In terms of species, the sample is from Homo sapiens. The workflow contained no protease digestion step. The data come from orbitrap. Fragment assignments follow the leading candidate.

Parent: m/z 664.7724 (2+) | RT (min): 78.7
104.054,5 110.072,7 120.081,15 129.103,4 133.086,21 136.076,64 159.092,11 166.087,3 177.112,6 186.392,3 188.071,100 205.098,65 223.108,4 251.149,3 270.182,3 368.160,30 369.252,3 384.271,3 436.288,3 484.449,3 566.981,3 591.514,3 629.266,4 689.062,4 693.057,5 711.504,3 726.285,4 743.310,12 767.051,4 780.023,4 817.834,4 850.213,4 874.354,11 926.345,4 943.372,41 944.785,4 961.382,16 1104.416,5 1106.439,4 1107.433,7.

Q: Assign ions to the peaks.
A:
* 205.098 = y1
* 136.076 = imm(Y)
* 943.372 = b8-H2O
* 368.160 = b3
* 961.382 = b8
* 120.081 = imm(F)
* 743.310 = b6
* 159.092 = imm(W)
* 874.354 = b7
* 1107.433 = b9-NH3
* 110.072 = imm(H)
* 104.054 = imm(M)
* 726.285 = b6-NH3
* 1106.439 = b9-H2O
* 629.266 = b5

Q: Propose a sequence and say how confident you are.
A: TEHFNNMSYW, 99%

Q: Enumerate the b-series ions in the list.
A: b3, b5, b6, b7 and b8.

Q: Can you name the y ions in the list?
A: y1.

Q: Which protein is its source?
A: Rap guanine nucleotide exchange factor 1 (RAPGEF1, Q13905), residues 883 to 892.